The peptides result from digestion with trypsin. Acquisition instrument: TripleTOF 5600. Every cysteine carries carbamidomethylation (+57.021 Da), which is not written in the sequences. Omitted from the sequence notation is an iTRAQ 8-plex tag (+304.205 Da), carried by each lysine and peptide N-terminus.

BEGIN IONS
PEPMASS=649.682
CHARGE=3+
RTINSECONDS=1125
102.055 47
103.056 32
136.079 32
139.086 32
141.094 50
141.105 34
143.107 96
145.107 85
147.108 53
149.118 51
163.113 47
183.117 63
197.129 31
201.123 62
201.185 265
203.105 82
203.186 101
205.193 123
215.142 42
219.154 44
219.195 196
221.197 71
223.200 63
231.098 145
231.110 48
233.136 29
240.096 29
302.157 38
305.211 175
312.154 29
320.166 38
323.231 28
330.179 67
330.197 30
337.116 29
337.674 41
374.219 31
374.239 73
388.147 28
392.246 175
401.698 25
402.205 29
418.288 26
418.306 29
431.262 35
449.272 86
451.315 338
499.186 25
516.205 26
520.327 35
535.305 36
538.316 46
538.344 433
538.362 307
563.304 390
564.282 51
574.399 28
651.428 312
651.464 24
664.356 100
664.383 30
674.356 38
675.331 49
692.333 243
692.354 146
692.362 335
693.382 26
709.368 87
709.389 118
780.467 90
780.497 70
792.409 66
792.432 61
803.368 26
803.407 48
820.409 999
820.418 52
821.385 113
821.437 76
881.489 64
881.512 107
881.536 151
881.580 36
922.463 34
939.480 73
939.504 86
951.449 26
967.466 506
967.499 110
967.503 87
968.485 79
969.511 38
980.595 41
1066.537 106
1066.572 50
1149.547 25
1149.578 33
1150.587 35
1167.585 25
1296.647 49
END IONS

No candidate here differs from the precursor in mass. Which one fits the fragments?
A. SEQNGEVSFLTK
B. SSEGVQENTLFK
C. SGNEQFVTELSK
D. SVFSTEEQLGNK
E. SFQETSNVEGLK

Option C.

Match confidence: 99%
Peak assignments: 102.055 -> Imm-E; 201.123 -> internal VT; 231.098 -> internal TE; 305.211 -> whole tag; 392.246 -> b1; 431.262 -> b2-H2O; 449.272 -> b2; 451.315 -> y1; 520.327 -> y2-H2O; 535.305 -> a3; 538.344 -> y2; 563.304 -> b3; 651.428 -> y3; 664.356 -> a4; 675.331 -> b4-NH3; 692.354 -> b4; 780.467 -> y4; 792.409 -> a5; 803.368 -> b5-NH3; 820.409 -> b5; 881.536 -> y5; 939.480 -> a6; 967.466 -> b6; 980.595 -> y6; 1066.537 -> b7; 1149.578 -> b8-H2O; 1150.587 -> b8-NH3; 1167.585 -> b8; 1296.647 -> b9